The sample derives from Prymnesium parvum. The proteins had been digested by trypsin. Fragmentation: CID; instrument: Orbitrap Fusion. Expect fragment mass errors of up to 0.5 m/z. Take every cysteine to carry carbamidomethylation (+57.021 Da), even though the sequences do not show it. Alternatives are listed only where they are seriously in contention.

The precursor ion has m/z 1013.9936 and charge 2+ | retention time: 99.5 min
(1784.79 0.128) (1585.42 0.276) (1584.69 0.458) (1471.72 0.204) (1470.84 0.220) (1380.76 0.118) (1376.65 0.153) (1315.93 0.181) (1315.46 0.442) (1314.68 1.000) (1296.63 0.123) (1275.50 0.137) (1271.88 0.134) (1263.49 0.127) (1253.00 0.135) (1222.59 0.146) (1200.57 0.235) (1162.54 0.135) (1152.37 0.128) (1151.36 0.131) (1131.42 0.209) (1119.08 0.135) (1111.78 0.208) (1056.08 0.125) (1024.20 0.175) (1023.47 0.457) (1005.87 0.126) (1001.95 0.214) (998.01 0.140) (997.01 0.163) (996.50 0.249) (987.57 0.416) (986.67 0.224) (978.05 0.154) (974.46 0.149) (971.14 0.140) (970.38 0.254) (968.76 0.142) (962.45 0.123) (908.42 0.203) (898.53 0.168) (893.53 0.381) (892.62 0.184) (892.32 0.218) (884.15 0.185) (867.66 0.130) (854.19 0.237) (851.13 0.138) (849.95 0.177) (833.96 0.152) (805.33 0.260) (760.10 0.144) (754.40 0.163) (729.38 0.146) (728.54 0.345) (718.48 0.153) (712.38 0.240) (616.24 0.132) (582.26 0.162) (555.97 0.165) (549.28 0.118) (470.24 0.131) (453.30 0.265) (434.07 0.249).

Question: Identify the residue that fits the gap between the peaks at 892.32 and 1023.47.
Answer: Measured gap 131.15 versus residue mass 131.04: a match to methionine (M).

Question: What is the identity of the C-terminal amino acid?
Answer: Lysine, symbol K.

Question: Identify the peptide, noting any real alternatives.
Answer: IESINGVYQMSSGNLWTK, almost certain

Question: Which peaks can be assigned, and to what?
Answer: y11 1314.68; y14 1584.69; y9 1023.47; b9-17 987.57; y7 805.33; y3 434.07; y13 1470.84; y8 892.32; y13 13C 1471.72; y6 718.48; b11 1222.59; y10 1151.36; y16 1784.79; y11-18 1296.63

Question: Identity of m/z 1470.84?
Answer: The peak at m/z 1470.84 is y13: the last 13 residues (GVYQMSSGNLWTK), charge 1+.

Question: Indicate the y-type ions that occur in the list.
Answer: y3, y6, y7, y8, y9, y10, y11, y13, y14 and y16.

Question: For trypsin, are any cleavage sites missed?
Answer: None were missed.

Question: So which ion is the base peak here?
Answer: At m/z 1314.68 the ion is y11, which denotes the last 11 residues (YQMSSGNLWTK), charge 1+.